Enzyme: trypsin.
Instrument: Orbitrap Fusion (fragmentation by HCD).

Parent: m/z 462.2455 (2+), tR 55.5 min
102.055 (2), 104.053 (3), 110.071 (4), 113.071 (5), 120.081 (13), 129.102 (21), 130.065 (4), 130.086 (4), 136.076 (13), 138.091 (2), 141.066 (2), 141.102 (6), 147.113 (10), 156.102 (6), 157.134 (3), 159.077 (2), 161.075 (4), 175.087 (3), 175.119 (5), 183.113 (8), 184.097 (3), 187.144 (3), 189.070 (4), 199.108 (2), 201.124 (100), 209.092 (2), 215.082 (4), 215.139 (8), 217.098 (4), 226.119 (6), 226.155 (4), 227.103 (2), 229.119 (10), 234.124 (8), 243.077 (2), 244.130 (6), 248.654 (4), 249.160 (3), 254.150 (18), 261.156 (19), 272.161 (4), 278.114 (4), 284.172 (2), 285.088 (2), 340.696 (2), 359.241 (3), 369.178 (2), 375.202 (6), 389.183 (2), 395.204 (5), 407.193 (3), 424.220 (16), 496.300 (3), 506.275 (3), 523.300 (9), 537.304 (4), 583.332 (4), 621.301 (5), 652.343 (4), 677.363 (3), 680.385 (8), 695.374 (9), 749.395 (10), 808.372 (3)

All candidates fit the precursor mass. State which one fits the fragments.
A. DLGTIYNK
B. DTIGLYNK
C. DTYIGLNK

Select A (DLGTIYNK). A count of matched b and y ions gives 6 for A, 4 for B and 2 for C.

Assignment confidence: secure, 99%
Annotated peaks: 129.10 y1-H2O, 130.09 y1-NH3, 136.08 imm. Y, 141.07 GT-H2O internal, 147.11 y1, 159.08 GT internal, 187.14 TI-CO internal, 201.12 a2, 215.14 TI internal, 229.12 b2, 244.13 y2-NH3, 254.15 LGT-H2O internal, 261.16 y2, 272.16 LGT internal, 278.11 YN internal, 369.18 b4-H2O, 407.19 y3-NH3, 424.22 y3, 537.30 y4, 677.36 y6-H2O, 695.37 y6